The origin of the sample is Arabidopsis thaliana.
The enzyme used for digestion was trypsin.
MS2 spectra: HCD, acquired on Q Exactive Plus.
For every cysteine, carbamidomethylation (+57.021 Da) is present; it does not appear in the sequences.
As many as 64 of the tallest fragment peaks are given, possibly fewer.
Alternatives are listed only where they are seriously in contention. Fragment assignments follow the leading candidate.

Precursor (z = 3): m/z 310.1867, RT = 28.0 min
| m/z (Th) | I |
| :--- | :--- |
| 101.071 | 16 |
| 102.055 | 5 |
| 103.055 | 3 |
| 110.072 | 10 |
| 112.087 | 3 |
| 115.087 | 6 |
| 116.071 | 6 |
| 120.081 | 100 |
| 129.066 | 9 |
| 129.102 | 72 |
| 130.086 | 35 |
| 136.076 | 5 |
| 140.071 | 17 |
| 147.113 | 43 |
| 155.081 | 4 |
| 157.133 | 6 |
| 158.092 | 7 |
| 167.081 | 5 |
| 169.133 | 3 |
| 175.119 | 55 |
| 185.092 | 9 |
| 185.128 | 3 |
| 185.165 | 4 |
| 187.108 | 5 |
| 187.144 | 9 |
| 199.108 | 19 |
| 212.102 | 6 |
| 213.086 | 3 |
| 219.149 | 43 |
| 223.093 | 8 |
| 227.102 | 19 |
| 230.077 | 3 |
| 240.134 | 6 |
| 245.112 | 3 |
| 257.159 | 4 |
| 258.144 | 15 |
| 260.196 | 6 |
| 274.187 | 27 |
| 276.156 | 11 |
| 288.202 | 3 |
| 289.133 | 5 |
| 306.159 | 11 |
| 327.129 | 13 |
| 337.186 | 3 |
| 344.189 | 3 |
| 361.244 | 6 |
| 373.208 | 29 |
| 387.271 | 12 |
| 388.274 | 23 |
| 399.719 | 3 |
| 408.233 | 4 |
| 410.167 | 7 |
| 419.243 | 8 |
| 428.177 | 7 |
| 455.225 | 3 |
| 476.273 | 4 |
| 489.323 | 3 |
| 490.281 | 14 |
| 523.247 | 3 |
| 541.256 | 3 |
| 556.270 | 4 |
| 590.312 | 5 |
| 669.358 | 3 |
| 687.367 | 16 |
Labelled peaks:
129.10 → y1-H2O
130.09 → y1-NH3
147.11 → y1
260.20 → y2
344.19 → y6 2+
361.24 → y3
399.72 → y7-NH3 2+
408.23 → y7 2+
476.27 → y4
590.31 → y5
669.36 → b6
687.37 → y6
Suggested sequence: IKPNDTIK (99%)
Theoretical neutral mass: 927.5389 Da; Intensity explained: 25%; Bonds covered: 7 of 7; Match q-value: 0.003